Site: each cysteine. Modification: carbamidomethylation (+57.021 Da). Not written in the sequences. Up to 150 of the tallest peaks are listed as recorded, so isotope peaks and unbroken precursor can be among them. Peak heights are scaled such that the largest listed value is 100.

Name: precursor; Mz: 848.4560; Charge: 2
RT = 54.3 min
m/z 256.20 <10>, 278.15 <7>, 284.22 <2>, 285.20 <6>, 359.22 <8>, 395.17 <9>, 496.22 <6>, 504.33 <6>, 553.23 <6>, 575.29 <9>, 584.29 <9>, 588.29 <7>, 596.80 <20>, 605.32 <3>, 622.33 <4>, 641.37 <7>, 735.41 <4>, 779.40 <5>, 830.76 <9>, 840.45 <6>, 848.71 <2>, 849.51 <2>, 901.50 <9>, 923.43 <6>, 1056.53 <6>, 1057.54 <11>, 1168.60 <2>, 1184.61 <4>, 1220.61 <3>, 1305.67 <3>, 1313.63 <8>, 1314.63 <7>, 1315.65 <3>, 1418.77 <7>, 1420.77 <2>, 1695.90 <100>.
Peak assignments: y2 +MK (278.15), y4 +LL (504.33), y9 (1056.53), y10 +Q (1184.61), y11 +E (1313.63), b11++ (596.80), b12 +L (1305.67), b13 +L (1418.77), y10-NH3++ (584.29), b11-NH3++ (588.29), a3 (256.20), p (1695.90), int HQE (395.17), y11 isotope (1314.63)
Suggested sequence: GLIVEQGTHQELLMK, probable
PTMs: none | Elemental formula: C74H126N20O23S | Calculated monoisotopic mass: 1694.9025 Da | Precursor error: -3.0 ppm | Source protein: ABC-type multidrug transport system, ATPase and permease component (SAMN05444388_102198, A0A1M5IPG6) | Organism: Flavobacterium johnsoniae | Neutral mass: 1694.897 Da | Order not shown by the fragments: G1-V4, G7-E11, M14-K15

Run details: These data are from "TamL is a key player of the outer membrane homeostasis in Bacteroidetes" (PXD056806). Sample organism: Flavobacterium johnsoniae. Recorded for this sample: medium: CYE medium. Digestion was done with trypsin. Source instrument: timsTOF Pro.